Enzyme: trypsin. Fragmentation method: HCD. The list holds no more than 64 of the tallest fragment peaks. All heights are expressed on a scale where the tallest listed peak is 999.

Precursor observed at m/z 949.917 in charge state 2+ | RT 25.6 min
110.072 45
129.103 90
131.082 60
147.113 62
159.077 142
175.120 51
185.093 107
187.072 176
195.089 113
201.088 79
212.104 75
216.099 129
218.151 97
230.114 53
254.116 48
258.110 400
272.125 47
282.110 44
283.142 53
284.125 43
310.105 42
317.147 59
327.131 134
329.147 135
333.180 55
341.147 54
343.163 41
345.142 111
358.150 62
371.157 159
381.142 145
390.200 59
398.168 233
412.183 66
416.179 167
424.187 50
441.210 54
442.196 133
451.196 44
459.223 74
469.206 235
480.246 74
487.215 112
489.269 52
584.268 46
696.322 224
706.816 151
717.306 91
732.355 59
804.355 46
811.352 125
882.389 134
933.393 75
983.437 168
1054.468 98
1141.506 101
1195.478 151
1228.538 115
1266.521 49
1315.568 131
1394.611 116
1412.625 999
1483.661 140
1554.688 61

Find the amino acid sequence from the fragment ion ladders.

Precursor at m/z 949.917 and 2+, hence neutral mass 1897.819 Da.

The y series is read from the C-terminus and starts from water plus a proton (19.018):
y1 147.113: +128.095 = K
y2 218.151: +71.038 = A
y3 333.180: +115.029 = D
y4 480.246: +147.066 = F
y6 696.322: +216.076 = a gap that may be C + L/I, or D + T, or E + S (this step gives no order)
y7 811.352: +115.030 = D
y8 882.389: +71.037 = A
y9 983.437: +101.048 = T
y10 1054.468: +71.031 = A
y11 1141.506: +87.038 = S
y12 1228.538: +87.032 = S
y13 1315.568: +87.030 = S
y14 1412.625: +97.057 = P
y15 1483.661: +71.036 = A
y16 1554.688: +71.027 = A
Between the last y ion and the whole peptide (MH+): 344.14 = an open gap

b fragments, read from the N-terminus, starting with one proton (1.007):
b2 159.077: +158.070 = a gap that may be A + S, or G + T (this step gives no order)
b3 216.099: +57.022 = G
b4 345.142: +129.043 = E
b5 416.179: +71.037 = A
b6 487.215: +71.036 = A
b7 584.268: +97.053 = P

So far the sequence reads [gap 158.070]GEAAPSSSATAD[gap 216.076]FDAK, with masses in place of the unread parts.

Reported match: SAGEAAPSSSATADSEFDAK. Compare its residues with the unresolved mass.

The gap of 158.070 is SA, calculated 158.069.
The gap of 216.076 is SE, calculated 216.075.
Peptide mass: 1897.818 Da (calculated).

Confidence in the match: secure, 99%
Assignments:
| m/z | ion |
|---|---|
| 1412.63 | y14 |
| 258.11 | internal AGE |
| 469.21 | b6-H2O |
| 398.17 | b5-H2O |
| 696.32 | y6 |
| 187.07 | internal GE |
| 983.44 | y9 |
| 416.18 | b5 |
| 706.82 | y14²⁺ |
| 159.08 | b2 |
| 1483.66 | y15 |
| 329.15 | internal AGEA |
| 882.39 | y8 |
| 327.13 | b4-H2O |
| 1315.57 | y13 |
| 216.10 | b3 |
| 811.35 | y7 |
| 1394.61 | y14-H2O |
| 1228.54 | y12 |
| 487.22 | b6 |
| 345.14 | b4 |
| 185.09 | internal PS |
| 1141.51 | y11 |
| 1054.47 | y10 |
| 218.15 | y2 |
| 129.10 | y1-H2O |
| 201.09 | internal EA |
| 459.22 | a6 |
| 480.25 | y4 |
| 147.11 | y1 |
| 1554.69 | y16 |
| 131.08 | a2 |
| 317.15 | a4 |
| 333.18 | y3 |
| 254.12 | internal EAA-H2O |
| 272.13 | internal EAA |
| 584.27 | b7 |
| 343.16 | internal APSS |